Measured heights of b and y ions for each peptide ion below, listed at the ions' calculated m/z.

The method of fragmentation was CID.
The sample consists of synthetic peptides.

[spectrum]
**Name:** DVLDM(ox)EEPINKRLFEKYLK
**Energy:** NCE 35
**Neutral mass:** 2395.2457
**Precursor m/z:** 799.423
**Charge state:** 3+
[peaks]
215.103/1 b2,
260.197/2 y2,
276.181/1 y4++,
328.187/3 b3,
414.237/1 y6++,
423.260/5 y3,
443.214/4 b4,
548.829/3 y8++,
551.355/11 y4,
590.249/3 b5,
612.877/4 y9++,
669.898/9 y10++,
680.398/3 y5,
719.292/6 b6,
726.440/5 y11++,
774.967/71 y12++,
785.401/4 b13++,
827.466/1 y6,
839.488/35 y13++,
848.334/7 b7,
904.009/45 y14++,
923.456/6 b15++,
940.550/3 y7,
945.387/23 b8,
977.527/54 y15++,
987.504/7 b16++,
1035.040/100 y16++,
1058.471/2 b9,
1069.035/8 b17++,
1091.583/53 y17++,
1096.651/3 y8,
1125.577/52 b18++,
1172.514/1 b10,
1224.746/1 y9,
1300.609/1 b11,
1338.789/1 y10,
1451.873/1 y11,
1456.710/1 b12,
1548.926/1 y12,
1569.794/1 b13

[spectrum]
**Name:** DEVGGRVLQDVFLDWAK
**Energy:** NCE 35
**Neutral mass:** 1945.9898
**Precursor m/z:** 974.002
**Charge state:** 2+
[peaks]
344.145/1 b3,
401.167/1 b4,
404.229/43 y3,
458.188/1 b5,
477.754/1 b9++,
519.256/20 y4,
535.267/3 b10++,
561.285/1 y9++,
584.801/7 b11++,
614.289/8 b6,
632.340/14 y5,
658.336/7 b12++,
713.358/6 b7,
714.878/4 b13++,
745.412/1 y12++,
772.391/4 b14++,
773.922/3 y13++,
779.409/27 y6,
802.433/11 y14++,
826.442/18 b8,
851.967/42 y15++,
865.431/6 b15++,
878.477/62 y7,
900.949/7 b16++,
954.500/29 b9,
993.504/10 y8,
1069.527/89 b10,
1121.563/6 y9,
1168.596/47 b11,
1234.647/8 y10,
1315.664/28 b12,
1333.715/6 y11,
1428.748/43 b13,
1489.816/1 y12,
1543.775/100 b14,
1546.838/3 y13,
1603.859/2 y14,
1702.927/1 y15,
1729.854/16 b15,
1800.891/18 b16

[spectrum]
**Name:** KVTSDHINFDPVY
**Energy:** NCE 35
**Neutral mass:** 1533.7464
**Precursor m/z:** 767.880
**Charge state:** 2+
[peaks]
228.171/1 b2,
281.150/2 y2,
329.218/1 b3,
378.202/29 y3,
391.214/1 b7++,
416.250/1 b4,
448.235/1 b8++,
493.229/7 y4,
521.769/2 b9++,
531.277/4 b5,
560.259/1 y9++,
579.283/15 b10++,
603.775/3 y10++,
627.809/15 b11++,
640.298/2 y5,
668.336/24 b6,
677.344/100 b12++,
703.833/1 y12++,
754.341/5 y6,
781.420/15 b7,
867.425/2 y7,
895.463/8 b8,
1004.484/5 y8,
1042.532/19 b9,
1119.510/1 y9,
1157.559/81 b10,
1206.543/2 y10,
1254.611/1 b11,
1307.590/5 y11,
1353.680/1 b12,
1406.659/2 y12

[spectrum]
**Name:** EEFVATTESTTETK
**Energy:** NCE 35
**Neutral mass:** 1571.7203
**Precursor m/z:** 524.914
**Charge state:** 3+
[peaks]
189.105/1 y3++,
248.160/1 y2,
259.092/2 b2,
290.153/2 y5++,
333.669/4 y6++,
377.203/3 y3,
398.190/6 y7++,
406.161/3 b3,
448.714/23 y8++,
478.251/11 y4,
499.238/38 y9++,
505.229/7 b4,
534.756/100 y10++,
576.266/6 b5,
579.298/10 y5,
584.291/15 y11++,
657.825/69 y12++,
666.330/29 y6,
677.314/6 b6,
722.346/3 y13++,
778.362/4 b7,
795.373/9 y7,
896.421/5 y8,
907.404/1 b8,
994.436/1 b9,
997.468/1 y9,
1068.505/1 y10,
1095.484/1 b10

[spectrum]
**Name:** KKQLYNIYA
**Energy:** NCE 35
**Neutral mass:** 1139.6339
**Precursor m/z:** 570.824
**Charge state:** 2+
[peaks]
253.118/31 y2,
257.197/2 b2,
331.205/1 b5++,
366.202/2 y3,
385.256/3 b3,
388.227/1 b6++,
444.769/17 b7++,
480.245/6 y4,
498.340/11 b4,
506.777/1 y8++,
526.300/100 b8++,
643.309/5 y5,
661.403/18 b5,
756.393/1 y6,
775.446/11 b6,
884.451/2 y7,
888.530/73 b7,
1012.546/6 y8,
1051.594/1 b8

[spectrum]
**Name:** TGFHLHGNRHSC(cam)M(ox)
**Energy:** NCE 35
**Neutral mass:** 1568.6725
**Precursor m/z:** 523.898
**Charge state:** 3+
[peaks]
159.076/2 b2,
166.053/7 y1,
222.106/1 b4++,
306.145/3 b3,
326.084/9 y2,
347.177/6 b6++,
353.642/1 y5++,
375.688/2 b7++,
410.663/36 y6++,
413.116/12 y3,
432.709/7 b8++,
439.174/19 y7++,
443.204/14 b4,
507.703/38 y8++,
550.175/6 y4,
556.288/15 b5,
564.245/44 y9++,
579.289/29 b10++,
622.805/17 b11++,
632.775/100 y10++,
693.347/20 b6,
702.821/49 b12++,
706.276/64 y5,
706.309/64 y11++,
734.820/31 y12++,
750.368/2 b7,
820.319/7 y6,
864.411/1 b8,
877.340/7 y7,
1014.399/3 y8,
1020.512/1 b9,
1127.483/1 y9,
1157.571/1 b10